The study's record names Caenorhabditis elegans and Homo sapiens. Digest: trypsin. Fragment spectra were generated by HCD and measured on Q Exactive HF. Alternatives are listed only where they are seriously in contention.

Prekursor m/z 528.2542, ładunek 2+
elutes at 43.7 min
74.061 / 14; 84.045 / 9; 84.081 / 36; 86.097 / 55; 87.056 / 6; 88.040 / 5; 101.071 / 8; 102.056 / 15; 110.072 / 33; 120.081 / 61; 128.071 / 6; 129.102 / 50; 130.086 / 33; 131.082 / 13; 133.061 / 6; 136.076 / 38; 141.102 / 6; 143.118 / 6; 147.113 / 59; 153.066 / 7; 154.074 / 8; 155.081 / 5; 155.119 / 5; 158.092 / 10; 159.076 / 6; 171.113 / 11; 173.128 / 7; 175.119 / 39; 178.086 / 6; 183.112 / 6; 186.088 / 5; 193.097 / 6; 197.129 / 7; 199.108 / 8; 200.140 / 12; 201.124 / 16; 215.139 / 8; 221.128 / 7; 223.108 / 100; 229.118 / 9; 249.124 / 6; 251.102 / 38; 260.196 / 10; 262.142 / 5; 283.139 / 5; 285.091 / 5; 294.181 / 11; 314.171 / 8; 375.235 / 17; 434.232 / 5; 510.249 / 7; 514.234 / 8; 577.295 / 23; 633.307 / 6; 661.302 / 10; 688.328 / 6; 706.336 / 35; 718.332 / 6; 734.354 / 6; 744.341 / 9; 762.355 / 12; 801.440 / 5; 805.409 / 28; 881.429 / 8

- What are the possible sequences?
  1. SYVESDSLR [near certain]

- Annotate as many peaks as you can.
  imm. E-H2O 84.045
imm. L/I 86.097
imm. D 88.040
imm. E 102.056
imm. Y 136.076
y1-NH3 158.092
y1 175.119
a2 223.108
b2 251.102
y3 375.235
y5 577.295
y6-H2O 688.328
y6 706.336
y7 805.409